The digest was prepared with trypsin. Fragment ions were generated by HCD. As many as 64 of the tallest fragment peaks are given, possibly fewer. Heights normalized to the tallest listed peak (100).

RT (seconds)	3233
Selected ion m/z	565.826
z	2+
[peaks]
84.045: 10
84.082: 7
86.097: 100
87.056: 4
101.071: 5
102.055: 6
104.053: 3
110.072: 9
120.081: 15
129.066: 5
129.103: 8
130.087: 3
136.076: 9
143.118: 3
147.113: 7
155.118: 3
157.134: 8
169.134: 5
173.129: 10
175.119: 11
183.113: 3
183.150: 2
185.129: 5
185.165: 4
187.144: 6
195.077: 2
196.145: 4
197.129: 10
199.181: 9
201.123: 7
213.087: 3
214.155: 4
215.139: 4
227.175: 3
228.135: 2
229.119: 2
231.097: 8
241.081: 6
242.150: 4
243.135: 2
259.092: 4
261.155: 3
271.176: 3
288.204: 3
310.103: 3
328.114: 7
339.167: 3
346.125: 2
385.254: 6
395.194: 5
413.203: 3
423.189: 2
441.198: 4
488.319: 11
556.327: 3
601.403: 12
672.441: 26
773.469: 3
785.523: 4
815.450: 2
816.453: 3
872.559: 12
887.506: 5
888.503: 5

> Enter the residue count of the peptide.
Peptide length = 10 residues.

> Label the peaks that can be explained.
175.119 is y1 +R; 288.204 is y2 +L; 488.319 is y4 +SI; 601.403 is y5 +L; 672.441 is y6 +A; 785.523 is y7 +I; 872.559 is y8 +S; 259.092 is b2 +EE; 346.125 is b3 +S; 271.176 is y2-NH3; 241.081 is b2-H2O; 328.114 is b3-H2O; 441.198 is b4-H2O; 102.055 is a1; 231.097 is a2; 157.134 is int. IA-CO; 173.129 is int. SI-CO; 183.113 is int. SI-H2O; 185.129 is int. IA; 199.181 is int. IL-CO; 201.123 is int. SI; 227.175 is int. IL; 84.045 is imm(E-H2O); 86.097 is imm(L/I)

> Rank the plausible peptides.
EESIALSILR (99%)

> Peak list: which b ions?
b2 and b3.

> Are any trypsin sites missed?
Zero.

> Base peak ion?
m/z 86.097 is assigned as imm(L/I), that is, the immonium ion of leucine or isoleucine.